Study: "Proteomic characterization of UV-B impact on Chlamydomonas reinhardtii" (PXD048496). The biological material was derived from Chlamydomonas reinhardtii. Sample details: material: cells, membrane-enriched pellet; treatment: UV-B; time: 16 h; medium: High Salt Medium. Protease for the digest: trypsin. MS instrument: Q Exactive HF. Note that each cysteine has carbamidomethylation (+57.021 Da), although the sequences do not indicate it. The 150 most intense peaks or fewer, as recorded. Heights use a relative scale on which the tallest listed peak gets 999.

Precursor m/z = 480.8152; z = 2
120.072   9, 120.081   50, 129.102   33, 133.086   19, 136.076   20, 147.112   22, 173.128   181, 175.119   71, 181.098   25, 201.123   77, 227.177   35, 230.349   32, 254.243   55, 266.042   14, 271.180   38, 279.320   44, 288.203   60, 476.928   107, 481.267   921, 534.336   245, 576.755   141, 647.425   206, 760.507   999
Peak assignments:
120.081 imm. F
173.128 a2
175.119 y1
201.123 b2
227.177 LL internal
271.180 y2-NH3
288.203 y2
534.336 y4
647.425 y5
760.507 y6
Leading candidate: TVLLFVIR
Match confidence: very strong, 99%
Modifications: none
Intensity explained: 58%
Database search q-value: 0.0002
Protein match: Protein ROOT HAIR DEFECTIVE 3 homolog (CHLRE_10g439600v5, A0A2K3DAF4)
Neutral mass: 959.616 Da
Residues whose order the peaks leave open: T1-V2, F5-V6